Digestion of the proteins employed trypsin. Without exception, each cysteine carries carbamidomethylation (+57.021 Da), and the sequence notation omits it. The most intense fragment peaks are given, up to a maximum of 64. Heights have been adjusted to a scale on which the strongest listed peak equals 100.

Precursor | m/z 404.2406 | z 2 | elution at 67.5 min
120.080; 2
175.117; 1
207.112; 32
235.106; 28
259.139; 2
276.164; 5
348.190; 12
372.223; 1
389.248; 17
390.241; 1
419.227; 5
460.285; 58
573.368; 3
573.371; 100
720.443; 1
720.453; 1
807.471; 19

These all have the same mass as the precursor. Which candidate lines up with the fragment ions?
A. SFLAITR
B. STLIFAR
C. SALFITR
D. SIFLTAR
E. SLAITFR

Answer: A
Number of matched b and y ions: 9 for A, 2 for B, 5 for C, 4 for D and 2 for E.

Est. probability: 99%
Identified fragments: 175.117 y1 | 276.164 y2 | 389.248 y3 | 460.285 y4 | 573.371 y5 | 720.443 y6 | 235.106 b2 | 348.190 b3 | 419.227 b4 | 259.139 y2-17 | 372.223 y3-17 | 207.112 a2 | 807.471 parent | 120.080 F immonium